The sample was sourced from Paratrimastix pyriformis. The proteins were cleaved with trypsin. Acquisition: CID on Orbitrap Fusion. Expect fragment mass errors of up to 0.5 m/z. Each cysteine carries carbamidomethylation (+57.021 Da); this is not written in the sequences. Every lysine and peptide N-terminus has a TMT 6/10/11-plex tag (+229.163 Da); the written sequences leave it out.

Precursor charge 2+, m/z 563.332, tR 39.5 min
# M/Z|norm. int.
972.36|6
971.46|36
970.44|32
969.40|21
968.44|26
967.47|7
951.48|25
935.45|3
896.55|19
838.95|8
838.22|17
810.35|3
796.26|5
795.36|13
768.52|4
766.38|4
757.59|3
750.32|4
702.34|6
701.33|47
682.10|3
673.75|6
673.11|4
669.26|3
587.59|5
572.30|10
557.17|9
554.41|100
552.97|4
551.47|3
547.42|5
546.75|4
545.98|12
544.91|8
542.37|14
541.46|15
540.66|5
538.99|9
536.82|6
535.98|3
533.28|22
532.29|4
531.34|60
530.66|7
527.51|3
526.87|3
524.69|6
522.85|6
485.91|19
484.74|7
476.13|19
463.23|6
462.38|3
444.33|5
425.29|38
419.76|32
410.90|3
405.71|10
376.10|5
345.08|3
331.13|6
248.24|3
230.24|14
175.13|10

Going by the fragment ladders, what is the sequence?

A neutral mass of 1124.649 Da follows from the precursor at m/z 563.332 with charge 2+.

y ladder as read from the C-terminus, with water plus a proton (19.018) as the base:
y1 175.13: +156.11 = R
y3 425.29: +250.16 = possibly H + L/I, or S + Y
y 795.36: +370.07 = a gap that this step does not resolve
Final y -> MH+: 330.30 = T with the terminal +229.16

b series, reading in from the N-terminus, initial value a proton (1.007):
b1 331.13: +330.12 = T with the terminal +229.16
b2 444.33: +113.20 = L/I
b3 572.30: +127.97 = Q
b4 701.33: +129.03 = E
b6 951.48: +250.15 = possibly H + L/I, or S + Y
From the last b ion up to MH+ less water: 156.17 = R

These singly charged ions give only part of the sequence: TLQE<250.15>R. L stands for leucine or isoleucine, which have the same mass.

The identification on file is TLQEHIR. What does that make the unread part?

250.15 = HI (calculated 250.143)
Whole peptide: calculated 1124.650 Da, measured 1124.649.

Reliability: 99%
Annotated peaks:
m/z 175.13: y1 +R
m/z 425.29: y3 +HI
m/z 795.36: y6 +LQE
m/z 331.13: b1 +T
m/z 444.33: b2 +L
m/z 572.30: b3 +Q
m/z 701.33: b4 +E
m/z 419.76: b5^2 +H
m/z 951.48: b6 +I
m/z 476.13: b6^2
m/z 554.41: precursor-H2O^2
m/z 702.34: b4 isotope
m/z 796.26: y6 isotope